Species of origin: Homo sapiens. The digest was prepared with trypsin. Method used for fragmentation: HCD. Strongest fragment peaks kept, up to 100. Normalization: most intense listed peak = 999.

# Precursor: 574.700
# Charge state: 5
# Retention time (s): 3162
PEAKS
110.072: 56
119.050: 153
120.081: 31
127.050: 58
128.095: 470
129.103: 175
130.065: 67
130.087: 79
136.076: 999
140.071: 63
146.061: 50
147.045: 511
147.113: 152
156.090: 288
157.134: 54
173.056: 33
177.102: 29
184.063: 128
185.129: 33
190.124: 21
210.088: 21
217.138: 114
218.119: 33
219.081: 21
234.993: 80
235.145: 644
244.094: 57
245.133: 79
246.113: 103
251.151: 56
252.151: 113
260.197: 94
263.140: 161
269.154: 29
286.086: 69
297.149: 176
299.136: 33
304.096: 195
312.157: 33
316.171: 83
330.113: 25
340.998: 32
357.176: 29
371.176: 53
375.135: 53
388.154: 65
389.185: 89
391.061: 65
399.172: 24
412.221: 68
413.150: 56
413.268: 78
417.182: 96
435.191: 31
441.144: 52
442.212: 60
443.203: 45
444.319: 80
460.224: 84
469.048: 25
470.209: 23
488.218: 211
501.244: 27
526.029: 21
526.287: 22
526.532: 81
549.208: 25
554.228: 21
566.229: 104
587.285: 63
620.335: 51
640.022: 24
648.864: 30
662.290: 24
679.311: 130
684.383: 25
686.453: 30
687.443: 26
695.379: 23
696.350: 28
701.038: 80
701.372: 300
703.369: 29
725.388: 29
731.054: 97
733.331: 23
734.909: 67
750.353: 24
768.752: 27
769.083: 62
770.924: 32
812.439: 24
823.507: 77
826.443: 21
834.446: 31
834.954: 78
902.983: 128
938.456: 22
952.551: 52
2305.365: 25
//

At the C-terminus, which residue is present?
K, that is, lysine.

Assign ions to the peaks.
147.113 y1, 260.197 y2, 444.319 y4, 686.453 y6, 823.507 y7, 952.551 y8, 648.864 y11²⁺, 684.383 y12²⁺, 734.909 y13²⁺, 834.446 y15²⁺, 902.983 y16²⁺, 640.022 y17³⁺, 731.054 y19³⁺, 768.752 y20³⁺, 812.439 y21³⁺, 263.140 b2, 435.191 b4, 566.229 b5, 679.311 b6, 750.353 b7, 129.103 y1-H2O, 130.087 y1-NH3, 245.133 b2-H2O, 417.182 b4-H2O, 235.145 a2, 304.096 int(GDM), 316.171 int(MLA), 110.072 H immonium, 136.076 Y immonium, 769.083 y20³⁺ 13C

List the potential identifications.
- YVGDMLAW(+15.99)LHQATASEKEHLEALLK, very strong, 98%

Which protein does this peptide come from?
Conserved oligomeric Golgi complex subunit 6 (COG6, Q9Y2V7), residues 307 to 331.

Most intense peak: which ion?
m/z 136.076 is assigned as Y immonium, that is, the immonium ion of tyrosine.